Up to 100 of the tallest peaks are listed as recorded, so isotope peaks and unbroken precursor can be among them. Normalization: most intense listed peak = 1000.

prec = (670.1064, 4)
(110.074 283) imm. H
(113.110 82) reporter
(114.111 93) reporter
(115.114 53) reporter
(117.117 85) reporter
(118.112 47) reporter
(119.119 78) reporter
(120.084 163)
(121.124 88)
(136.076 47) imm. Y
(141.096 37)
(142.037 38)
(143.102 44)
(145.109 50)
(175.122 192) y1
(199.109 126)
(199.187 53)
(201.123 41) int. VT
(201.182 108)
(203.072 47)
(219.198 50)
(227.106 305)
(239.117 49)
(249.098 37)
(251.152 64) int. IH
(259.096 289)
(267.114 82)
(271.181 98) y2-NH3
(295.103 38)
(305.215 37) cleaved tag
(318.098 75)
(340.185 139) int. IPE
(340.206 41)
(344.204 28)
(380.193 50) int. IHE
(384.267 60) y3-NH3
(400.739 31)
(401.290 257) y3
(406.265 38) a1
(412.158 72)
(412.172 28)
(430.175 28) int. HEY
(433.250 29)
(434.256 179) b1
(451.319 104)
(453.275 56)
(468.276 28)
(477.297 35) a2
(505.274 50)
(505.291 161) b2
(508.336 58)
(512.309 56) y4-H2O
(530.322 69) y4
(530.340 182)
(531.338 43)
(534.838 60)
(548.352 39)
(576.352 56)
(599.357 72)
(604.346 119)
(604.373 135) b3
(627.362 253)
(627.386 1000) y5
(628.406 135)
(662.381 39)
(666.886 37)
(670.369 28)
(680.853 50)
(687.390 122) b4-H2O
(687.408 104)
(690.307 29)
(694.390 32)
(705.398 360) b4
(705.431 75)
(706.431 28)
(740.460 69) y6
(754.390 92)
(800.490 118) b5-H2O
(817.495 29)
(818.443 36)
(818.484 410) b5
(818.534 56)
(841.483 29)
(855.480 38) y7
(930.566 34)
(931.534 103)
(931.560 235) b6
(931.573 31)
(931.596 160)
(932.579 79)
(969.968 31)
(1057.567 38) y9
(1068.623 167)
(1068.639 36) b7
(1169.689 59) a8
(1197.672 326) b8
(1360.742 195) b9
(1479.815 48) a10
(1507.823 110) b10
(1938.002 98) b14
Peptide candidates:
- (itraq8)-EAVTIIHEYFLSDDIPELIR (99%)
Chemical formula: C116[13C]7H193N28[15N]O37 | Calculated monoisotopic mass: 2676.4317 Da | Error: -13.1 ppm | Cleavages seen: 17 of 19 | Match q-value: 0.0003 | Neutral mass: 2676.396 Da

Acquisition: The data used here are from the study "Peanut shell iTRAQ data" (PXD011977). Organism of origin: Arachis hypogaea. Recorded for this sample: run type: fraction series; material: shell; extract: high-pH reversed-phase peptide fraction; itraq channels: mixed treatment conditions. Proteolytic enzyme: trypsin. Spectrometer: TripleTOF 5600.